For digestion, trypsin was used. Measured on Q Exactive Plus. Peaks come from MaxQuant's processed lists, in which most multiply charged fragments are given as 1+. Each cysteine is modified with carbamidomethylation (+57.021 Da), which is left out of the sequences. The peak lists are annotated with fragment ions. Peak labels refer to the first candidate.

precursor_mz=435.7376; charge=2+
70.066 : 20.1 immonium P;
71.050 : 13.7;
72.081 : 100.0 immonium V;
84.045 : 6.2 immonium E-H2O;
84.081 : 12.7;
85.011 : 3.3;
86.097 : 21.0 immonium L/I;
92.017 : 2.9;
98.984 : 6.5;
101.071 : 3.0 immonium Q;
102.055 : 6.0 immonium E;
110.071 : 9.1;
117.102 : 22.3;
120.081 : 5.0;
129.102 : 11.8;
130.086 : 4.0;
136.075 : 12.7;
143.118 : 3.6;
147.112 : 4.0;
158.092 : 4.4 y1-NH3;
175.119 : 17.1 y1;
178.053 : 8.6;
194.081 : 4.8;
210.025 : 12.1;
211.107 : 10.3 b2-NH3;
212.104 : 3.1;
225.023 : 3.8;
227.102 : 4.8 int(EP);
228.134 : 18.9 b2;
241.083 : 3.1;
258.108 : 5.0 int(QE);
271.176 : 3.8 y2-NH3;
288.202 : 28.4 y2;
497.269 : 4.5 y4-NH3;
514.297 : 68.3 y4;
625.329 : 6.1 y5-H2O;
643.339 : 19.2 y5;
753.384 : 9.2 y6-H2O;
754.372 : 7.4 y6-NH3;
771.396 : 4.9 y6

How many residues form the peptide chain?
Its length is 7 residues.

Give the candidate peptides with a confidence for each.
VQEPELR (secure)

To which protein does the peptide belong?
Zinc-alpha-2-glycoprotein (AZGP1, P25311), residues 245 to 251.

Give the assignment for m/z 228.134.
m/z 228.134, ion b2, the first 2 residues (VQ), charge 1+.